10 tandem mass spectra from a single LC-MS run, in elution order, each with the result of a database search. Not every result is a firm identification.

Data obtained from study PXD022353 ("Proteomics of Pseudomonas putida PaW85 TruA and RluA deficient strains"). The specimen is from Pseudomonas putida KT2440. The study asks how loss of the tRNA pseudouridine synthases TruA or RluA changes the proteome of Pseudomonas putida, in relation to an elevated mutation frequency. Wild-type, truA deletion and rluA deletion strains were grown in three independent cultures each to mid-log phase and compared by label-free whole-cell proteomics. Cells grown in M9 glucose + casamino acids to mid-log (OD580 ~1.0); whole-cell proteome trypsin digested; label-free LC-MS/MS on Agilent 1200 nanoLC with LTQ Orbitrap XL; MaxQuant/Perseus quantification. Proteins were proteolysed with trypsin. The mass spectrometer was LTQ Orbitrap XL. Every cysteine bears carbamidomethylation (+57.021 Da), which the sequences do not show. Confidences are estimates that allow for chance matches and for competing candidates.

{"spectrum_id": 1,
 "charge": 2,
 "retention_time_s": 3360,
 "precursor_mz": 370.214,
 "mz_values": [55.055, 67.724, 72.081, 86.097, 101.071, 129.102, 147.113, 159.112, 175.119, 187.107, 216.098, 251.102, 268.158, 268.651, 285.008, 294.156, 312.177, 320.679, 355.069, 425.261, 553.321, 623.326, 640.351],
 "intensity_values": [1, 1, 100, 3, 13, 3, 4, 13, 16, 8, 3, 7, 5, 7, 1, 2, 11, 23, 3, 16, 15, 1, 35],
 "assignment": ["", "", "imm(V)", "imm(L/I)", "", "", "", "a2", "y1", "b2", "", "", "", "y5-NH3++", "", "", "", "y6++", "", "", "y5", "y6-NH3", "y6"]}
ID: VSLAHGR
Confidence: 30%

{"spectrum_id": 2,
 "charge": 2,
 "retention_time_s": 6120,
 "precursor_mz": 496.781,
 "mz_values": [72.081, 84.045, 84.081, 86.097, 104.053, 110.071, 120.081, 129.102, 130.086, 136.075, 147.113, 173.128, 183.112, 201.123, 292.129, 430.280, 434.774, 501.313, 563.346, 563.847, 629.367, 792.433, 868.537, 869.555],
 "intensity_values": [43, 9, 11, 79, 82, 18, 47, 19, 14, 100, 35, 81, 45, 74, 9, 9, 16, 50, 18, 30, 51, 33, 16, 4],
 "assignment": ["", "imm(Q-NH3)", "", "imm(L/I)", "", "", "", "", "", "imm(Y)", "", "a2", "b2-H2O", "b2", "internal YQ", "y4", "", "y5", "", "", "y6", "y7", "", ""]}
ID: SLYQAALAR
Confidence: 85%
Monoisotopic mass: 991.5451 Da; Intensity explained: 60%; Bonds covered: 4 of 8

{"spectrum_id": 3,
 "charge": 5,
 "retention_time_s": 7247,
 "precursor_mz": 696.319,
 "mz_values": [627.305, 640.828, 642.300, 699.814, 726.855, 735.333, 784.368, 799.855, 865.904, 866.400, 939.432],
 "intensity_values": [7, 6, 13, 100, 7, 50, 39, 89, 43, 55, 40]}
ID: unidentified

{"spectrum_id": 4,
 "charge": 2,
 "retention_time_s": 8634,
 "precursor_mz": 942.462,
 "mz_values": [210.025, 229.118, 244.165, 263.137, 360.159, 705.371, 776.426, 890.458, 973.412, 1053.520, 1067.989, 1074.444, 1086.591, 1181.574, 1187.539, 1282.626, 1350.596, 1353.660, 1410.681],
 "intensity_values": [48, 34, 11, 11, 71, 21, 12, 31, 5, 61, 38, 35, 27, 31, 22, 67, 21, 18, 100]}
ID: no peptide assigned

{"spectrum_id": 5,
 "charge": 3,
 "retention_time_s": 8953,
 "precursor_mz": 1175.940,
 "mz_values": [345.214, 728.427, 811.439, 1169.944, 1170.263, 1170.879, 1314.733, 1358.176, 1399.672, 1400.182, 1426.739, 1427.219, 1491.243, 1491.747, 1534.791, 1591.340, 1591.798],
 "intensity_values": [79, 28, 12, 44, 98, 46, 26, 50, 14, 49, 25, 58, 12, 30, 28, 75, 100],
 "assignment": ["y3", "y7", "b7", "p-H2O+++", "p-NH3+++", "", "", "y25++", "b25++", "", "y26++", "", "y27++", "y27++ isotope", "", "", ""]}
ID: GKLFVEHGQEIYNGQIIGLNSRDNDLGVNPTK
Confidence: 60%

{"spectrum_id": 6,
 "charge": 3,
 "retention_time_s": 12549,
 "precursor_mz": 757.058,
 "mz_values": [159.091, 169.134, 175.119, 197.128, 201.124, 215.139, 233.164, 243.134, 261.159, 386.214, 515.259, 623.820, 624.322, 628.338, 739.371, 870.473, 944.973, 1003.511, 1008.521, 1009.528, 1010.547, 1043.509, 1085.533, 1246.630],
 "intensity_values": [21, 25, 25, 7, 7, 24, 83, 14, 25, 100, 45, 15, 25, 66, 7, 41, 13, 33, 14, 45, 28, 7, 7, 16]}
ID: unknown

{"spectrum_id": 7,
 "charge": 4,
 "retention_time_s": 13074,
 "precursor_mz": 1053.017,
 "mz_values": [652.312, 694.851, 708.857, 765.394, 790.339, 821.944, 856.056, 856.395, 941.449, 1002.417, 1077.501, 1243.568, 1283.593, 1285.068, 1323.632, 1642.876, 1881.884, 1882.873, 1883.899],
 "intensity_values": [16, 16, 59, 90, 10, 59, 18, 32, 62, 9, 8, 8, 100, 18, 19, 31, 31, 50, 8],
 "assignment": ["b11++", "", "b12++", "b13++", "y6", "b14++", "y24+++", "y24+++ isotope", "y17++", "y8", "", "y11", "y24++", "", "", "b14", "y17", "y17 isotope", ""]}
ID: LQQDTSIHWHGIILPANMDGVPGLSFHGIAPDGMYEYK via the M+1 peak
Confidence: 60%

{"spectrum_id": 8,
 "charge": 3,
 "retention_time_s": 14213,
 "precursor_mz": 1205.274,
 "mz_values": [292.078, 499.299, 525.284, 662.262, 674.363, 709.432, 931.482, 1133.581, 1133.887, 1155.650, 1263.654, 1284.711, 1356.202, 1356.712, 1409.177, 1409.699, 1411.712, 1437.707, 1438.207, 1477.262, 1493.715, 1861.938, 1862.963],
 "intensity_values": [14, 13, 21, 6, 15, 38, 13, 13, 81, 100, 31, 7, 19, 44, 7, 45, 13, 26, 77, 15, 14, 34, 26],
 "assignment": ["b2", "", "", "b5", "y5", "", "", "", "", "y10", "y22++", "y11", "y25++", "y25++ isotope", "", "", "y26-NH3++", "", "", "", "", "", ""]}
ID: MCEQLLQGGAPGLHFYTLNQAEPSLAIWNNLK
Confidence: 60%

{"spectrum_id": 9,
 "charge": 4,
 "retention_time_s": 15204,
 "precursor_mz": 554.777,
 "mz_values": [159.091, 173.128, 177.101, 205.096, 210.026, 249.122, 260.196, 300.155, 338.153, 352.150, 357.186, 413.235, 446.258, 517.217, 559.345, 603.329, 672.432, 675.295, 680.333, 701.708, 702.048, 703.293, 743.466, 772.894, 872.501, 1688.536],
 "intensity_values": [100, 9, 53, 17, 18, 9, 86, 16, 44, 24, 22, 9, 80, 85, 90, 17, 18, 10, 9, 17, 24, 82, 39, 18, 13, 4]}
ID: not identified

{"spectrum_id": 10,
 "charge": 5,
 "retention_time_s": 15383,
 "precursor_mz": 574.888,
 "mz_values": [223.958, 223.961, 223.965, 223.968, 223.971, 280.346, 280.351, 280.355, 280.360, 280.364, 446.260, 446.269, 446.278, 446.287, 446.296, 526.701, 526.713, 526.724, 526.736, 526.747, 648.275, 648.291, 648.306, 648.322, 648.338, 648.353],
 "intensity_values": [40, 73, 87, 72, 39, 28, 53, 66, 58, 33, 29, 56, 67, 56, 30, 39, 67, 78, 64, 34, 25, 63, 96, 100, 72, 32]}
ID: none found